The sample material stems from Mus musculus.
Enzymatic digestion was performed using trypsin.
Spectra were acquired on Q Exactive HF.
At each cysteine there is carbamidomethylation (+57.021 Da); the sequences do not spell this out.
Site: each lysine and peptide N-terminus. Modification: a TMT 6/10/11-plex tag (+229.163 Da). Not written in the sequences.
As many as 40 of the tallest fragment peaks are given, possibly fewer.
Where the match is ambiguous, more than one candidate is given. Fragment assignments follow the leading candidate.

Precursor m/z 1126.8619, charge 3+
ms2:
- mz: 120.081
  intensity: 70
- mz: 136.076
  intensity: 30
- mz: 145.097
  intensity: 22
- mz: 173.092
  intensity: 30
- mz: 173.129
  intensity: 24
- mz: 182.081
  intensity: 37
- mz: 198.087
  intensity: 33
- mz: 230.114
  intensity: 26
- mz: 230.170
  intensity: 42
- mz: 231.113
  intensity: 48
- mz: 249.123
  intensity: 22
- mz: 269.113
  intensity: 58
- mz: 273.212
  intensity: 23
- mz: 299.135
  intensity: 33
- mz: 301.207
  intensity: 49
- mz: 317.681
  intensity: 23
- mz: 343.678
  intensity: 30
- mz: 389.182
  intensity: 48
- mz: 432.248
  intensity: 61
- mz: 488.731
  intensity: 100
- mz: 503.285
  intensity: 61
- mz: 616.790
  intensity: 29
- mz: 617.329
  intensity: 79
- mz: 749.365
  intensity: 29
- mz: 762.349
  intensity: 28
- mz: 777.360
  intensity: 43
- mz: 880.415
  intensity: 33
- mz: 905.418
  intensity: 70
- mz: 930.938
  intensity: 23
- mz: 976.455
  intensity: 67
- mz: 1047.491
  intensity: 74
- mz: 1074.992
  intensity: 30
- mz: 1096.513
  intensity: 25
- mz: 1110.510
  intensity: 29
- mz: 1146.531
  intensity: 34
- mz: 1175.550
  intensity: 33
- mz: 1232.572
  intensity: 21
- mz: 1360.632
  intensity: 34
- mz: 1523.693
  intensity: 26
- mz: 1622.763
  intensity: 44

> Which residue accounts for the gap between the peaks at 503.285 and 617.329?
The two peaks differ by 114.044; this matches asparagine (N), residue mass 114.043.

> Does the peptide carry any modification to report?
No, none.

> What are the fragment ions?
y1 182.081; y2 269.113; b1 301.207; b2 432.248; b3 503.285; b4 617.329; b5 777.360; b6 905.418; b7 976.455; b8 1047.491; b9 1175.550; b10 1232.572; b11 1360.632; b12 1523.693; b13 1622.763; b14^2 880.415; b15^2 930.938; b19^2 1074.992; b20^2 1110.510; a1 273.212; a5 749.365; internal-AT-28 145.097; internal-AT 173.092; internal-TQ 230.114; internal-FT-18 231.113; internal-FT 249.123; imm. F 120.081; imm. Y 136.076; intact tag 230.170

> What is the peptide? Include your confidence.
* AMANCQAAQGQYVHTGSSGAAATQSLFTASY, probability 99%

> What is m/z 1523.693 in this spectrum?
The annotation at m/z 1523.693 is b12, which stands for the first 12 residues (AMANCQAAQGQY), charge 1+.

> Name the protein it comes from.
Fructose-bisphosphate aldolase B (Aldob, Q91Y97), residues 332 to 362.

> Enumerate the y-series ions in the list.
y1 and y2.

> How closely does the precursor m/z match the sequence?
Expected m/z 1126.8609; deviation +0.9 ppm.